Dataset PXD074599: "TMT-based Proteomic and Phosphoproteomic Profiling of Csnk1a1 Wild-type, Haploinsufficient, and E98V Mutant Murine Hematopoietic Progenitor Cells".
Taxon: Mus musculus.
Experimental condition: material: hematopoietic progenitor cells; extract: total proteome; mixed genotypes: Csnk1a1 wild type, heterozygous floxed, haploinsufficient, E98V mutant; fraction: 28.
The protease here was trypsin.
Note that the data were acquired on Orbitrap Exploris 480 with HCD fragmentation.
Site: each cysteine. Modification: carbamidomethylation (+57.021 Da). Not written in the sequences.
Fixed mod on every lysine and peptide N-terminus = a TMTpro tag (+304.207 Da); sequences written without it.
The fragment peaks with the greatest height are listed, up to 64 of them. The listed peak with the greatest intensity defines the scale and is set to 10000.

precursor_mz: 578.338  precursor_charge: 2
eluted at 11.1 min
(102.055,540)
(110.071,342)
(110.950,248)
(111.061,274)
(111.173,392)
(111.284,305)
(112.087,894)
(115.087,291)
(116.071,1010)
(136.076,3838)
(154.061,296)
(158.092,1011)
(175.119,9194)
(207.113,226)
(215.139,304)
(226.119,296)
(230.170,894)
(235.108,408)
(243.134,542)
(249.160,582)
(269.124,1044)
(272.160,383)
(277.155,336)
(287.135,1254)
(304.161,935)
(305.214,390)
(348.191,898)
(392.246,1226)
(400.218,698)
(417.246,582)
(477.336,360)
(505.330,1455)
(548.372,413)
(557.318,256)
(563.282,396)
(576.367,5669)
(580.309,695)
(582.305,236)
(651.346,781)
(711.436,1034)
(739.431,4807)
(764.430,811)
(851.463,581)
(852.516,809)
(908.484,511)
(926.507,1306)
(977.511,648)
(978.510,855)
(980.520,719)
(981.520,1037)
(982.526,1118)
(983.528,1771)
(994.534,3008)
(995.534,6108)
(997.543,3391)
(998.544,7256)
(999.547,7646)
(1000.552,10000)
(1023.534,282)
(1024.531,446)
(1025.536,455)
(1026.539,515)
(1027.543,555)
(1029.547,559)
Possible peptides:
#1 SLAYIER (prob. 99%)
PTMs: only the fixed ones | Molecular formula: C46[13C]7H87N11[15N]2O15 | Theoretical neutral mass: 1154.6620 Da | Explained intensity: 40%
Identified fragments:
y1: 175.119
y2: 304.161
y3: 417.246
y4: 580.309
y5: 651.346
y6: 764.430
b1: 392.246
b2: 505.330
b3: 576.367
b4: 739.431
b5: 852.516
y1-NH3: 158.092
y2-NH3: 287.135
y3-NH3: 400.218
y4-NH3: 563.282
a2: 477.336
a3: 548.372
a4: 711.436
int(LAY): 348.191
imm E: 102.055
imm R-NH3: 112.087
imm Y: 136.076
whole tag: 305.214